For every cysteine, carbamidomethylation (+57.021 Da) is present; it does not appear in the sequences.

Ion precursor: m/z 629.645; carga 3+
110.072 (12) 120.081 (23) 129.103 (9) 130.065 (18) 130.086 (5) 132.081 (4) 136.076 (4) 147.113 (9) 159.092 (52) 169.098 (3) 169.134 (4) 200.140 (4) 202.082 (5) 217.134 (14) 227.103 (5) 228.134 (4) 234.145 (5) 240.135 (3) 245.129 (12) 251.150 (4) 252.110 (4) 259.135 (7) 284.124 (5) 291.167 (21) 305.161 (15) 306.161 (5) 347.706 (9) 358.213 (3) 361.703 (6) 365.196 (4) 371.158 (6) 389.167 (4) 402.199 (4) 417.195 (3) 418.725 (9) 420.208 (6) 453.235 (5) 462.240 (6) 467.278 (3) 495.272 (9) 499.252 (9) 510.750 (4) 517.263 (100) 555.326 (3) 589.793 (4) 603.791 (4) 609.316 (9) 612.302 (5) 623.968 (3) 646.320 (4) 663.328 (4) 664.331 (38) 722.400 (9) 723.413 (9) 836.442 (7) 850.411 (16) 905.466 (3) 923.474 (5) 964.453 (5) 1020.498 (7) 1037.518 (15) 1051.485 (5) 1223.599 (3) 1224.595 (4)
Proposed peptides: {"DKLHN[+0.9840]LNSNWFPEGSK": 0.65, "DKLHNLN[+0.9840]SNWFPEGSK": 0.20}
The site of the modification is ambiguous.
Interpreted peaks for the first candidate:
immonium H	110.072
immonium F	120.081
y1-H2O	129.103
y1-NH3	130.086
y1	147.113
immonium W	159.092
int. LN-CO	200.140
int. NS	202.082
int. FP-CO	217.134
b2-NH3	227.103
int. LN	228.134
y2	234.145
int. FP	245.129
int. LH	251.150
y5 2+	259.135
int. PEG	284.124
y3	291.167
int. PEGS	371.158
y4-H2O	402.199
y7-NH3 2+	417.195
y4	420.208
b8-H2O 2+	453.235
b8 2+	462.240
y5-H2O	499.252
y5	517.263
b10-NH3 2+	603.791
b10 2+	612.302
prec-NH3 3+	623.968
y6-H2O	646.320
y6	664.331
y7	850.411
y8	964.453
y9	1051.485
b10	1223.599
b10 iso1	1224.595

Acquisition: Material from Homo sapiens was analysed. Sample details: material: saliva; clinical group: healthy; fraction: 3. Fragmentation was done with HCD.